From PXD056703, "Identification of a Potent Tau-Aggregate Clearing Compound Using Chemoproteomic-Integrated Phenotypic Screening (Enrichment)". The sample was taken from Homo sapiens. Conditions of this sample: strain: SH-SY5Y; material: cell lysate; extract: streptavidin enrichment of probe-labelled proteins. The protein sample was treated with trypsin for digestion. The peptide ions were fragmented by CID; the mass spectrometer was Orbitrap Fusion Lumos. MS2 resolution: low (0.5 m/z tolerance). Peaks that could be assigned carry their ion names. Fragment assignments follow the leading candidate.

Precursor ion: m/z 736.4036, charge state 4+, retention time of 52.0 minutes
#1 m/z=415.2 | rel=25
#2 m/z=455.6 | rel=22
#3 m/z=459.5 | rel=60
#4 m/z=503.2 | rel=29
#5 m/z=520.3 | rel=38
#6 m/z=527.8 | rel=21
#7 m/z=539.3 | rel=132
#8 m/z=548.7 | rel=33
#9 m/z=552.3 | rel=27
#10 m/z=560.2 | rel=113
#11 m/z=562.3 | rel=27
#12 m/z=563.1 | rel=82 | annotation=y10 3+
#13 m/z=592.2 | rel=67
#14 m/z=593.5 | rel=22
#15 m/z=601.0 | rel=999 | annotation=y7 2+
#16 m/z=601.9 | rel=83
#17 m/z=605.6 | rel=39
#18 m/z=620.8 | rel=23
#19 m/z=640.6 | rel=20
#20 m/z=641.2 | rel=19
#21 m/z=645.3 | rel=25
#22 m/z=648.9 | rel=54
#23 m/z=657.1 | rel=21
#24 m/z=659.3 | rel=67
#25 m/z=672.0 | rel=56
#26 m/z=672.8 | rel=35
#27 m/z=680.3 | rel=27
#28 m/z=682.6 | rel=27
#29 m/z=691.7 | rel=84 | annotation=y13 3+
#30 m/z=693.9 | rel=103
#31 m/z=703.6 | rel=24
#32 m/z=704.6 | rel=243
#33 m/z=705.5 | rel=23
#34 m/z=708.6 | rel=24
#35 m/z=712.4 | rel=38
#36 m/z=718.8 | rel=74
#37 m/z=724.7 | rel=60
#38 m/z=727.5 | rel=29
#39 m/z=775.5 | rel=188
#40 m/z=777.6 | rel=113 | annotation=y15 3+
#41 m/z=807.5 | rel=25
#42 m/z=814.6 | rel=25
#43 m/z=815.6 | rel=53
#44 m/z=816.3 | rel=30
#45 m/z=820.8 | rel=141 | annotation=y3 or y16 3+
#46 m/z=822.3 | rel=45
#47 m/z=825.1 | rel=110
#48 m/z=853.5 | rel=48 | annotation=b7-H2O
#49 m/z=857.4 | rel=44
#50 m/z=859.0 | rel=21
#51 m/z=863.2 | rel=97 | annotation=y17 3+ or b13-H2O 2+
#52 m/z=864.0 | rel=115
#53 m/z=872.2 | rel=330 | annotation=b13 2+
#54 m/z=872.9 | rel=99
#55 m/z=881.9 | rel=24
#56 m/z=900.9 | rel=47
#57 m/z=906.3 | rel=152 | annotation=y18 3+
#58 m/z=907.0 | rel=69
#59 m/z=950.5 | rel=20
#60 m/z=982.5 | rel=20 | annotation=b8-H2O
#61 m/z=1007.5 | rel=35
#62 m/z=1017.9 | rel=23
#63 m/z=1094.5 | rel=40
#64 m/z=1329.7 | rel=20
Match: ILEQEEEEEQAGK(+229.16)PGEPSK(+229.16)K(+229.16)
Chance of being right: 0.99
Other candidates: none close
Formula: C119[13C]12H215N28[15N]3O44 | Theoretical neutral mass: 2941.5853 Da | Intensity explained: 43% | Backbone bonds with an ion: 5 of 19 | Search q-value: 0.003 | Source protein: Serrate RNA effector molecule homolog (SRRT, Q9BXP5) | Measured neutral mass: 2941.585 Da | Stretches of unproven order: E3-E5, E8-Q10, A11-K13, P14-K20